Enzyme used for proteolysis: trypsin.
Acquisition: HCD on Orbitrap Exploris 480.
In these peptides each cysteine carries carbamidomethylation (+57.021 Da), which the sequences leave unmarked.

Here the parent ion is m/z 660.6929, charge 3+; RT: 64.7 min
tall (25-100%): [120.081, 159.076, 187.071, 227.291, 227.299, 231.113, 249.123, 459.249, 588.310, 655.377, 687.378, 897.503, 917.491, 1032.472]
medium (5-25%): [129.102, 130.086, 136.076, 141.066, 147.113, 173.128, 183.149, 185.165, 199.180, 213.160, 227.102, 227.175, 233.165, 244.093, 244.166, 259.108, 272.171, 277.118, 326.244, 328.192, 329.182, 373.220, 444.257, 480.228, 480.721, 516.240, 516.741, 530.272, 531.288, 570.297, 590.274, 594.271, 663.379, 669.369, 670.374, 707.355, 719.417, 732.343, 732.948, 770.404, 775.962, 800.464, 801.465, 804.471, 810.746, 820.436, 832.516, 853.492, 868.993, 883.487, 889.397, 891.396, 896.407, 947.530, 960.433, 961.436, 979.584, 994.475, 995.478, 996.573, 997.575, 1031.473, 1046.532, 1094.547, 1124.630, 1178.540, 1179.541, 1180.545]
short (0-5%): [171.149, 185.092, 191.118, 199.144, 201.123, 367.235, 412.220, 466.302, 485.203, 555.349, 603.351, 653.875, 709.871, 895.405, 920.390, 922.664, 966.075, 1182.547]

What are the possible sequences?
1) DAGEGLLTVQILDPEGKPK - 99%

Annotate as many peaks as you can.
129.102 → y1-H2O
130.086 → y1-NH3
147.113 → y1
159.076 → a2
187.071 → b2
244.093 → b3
244.166 → y2
328.192 → y6^2+
329.182 → internal TVQ
412.220 → internal PEGK
603.351 → y11-H2O^2+
653.875 → y12-H2O^2+
655.377 → y6
719.417 → y13^2+
770.404 → y7
775.962 → y14^2+
804.471 → y15^2+
868.993 → y16^2+
883.487 → y8
897.503 → y17^2+
917.491 → b18^2+
996.573 → y9
997.575 → y9 iso1
1124.630 → y10
Probably mixed in: LLEM[Oxidation]EEQAAFLVGSATPR, charge 3, m/z 660.00; its peaks: b2 227.175, y2 272.171, y3 373.220, y4 444.257, y5 531.288, y6 588.310, y7 687.378, y8 800.464, b7 889.397, y9 947.530, b8 960.433, b9 1031.473, b10 1178.540